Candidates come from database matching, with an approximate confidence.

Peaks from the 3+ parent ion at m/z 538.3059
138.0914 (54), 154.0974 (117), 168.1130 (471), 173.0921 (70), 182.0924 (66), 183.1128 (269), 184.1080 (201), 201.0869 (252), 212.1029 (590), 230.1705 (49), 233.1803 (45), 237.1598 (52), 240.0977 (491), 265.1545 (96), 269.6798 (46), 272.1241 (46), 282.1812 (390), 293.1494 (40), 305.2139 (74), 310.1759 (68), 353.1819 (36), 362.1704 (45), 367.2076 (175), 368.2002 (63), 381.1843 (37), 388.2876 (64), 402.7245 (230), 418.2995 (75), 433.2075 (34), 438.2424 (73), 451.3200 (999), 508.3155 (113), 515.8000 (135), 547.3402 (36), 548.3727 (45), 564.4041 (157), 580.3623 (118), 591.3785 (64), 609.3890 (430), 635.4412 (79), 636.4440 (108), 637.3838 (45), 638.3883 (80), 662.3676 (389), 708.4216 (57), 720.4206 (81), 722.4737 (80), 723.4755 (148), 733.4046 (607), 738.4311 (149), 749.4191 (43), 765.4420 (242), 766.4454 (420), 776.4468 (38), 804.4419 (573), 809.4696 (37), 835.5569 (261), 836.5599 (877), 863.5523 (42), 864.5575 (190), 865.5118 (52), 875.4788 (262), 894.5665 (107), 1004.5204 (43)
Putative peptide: [TMTpro]-LEDAAAEASK[TMTpro] (prob. 99%)
Chemical formula: C57[13C]14H119N13[15N]4O24; Theoretical neutral mass: 1611.8965 Da; Error: -0.4 ppm; Explained intensity: 35%; Cleavages seen: 9 of 9; Source protein: Serine/threonine-protein kinase MRCK beta (Cdc42bpb, Q7TT50); Location: 633-642; Taxon: Mus musculus; Measured neutral mass: 1611.896 Da
Fragment annotation:
138.0914 54 unassigned
154.0974 117 unassigned
168.1130 471 unassigned
173.0921 70 unassigned
182.0924 66 unassigned
183.1128 269 unassigned
184.1080 201 unassigned
201.0869 252 unassigned
212.1029 590 unassigned
230.1705 49 unassigned
233.1803 45 unassigned
237.1598 52 unassigned
240.0977 491 unassigned
265.1545 96 unassigned
269.6798 46 y2^2
272.1241 46 int AAE
282.1812 390 unassigned
293.1494 40 unassigned
305.2139 74 whole tag
310.1759 68 unassigned
353.1819 36 unassigned
362.1704 45 unassigned
367.2076 175 unassigned
368.2002 63 unassigned
381.1843 37 unassigned
388.2876 64 unassigned
402.7245 230 unassigned
418.2995 75 b1
433.2075 34 unassigned
438.2424 73 unassigned
451.3200 999 y1
508.3155 113 unassigned
515.8000 135 unassigned
547.3402 36 b2
548.3727 45 unassigned
564.4041 157 unassigned
580.3623 118 unassigned
591.3785 64 y3-H2O
609.3890 430 y3
635.4412 79 unassigned
636.4440 108 unassigned
637.3838 45 unassigned
638.3883 80 unassigned
662.3676 389 b3
708.4216 57 unassigned
720.4206 81 y4-H2O
722.4737 80 unassigned
723.4755 148 unassigned
733.4046 607 b4
738.4311 149 y4
749.4191 43 unassigned
765.4420 242 unassigned
766.4454 420 unassigned
776.4468 38 a5
804.4419 573 b5
809.4696 37 y5
835.5569 261 unassigned
836.5599 877 unassigned
863.5523 42 unassigned
864.5575 190 unassigned
865.5118 52 unassigned
875.4788 262 b6
894.5665 107 unassigned
1004.5204 43 b7

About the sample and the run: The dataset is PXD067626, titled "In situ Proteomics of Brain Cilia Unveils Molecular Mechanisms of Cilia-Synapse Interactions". Sample origin: Mus musculus. The sample: extract: streptavidin-enriched biotinylated proteins; fraction: fraction 4. Protein cleavage by trypsin. The peptide ions were fragmented by HCD.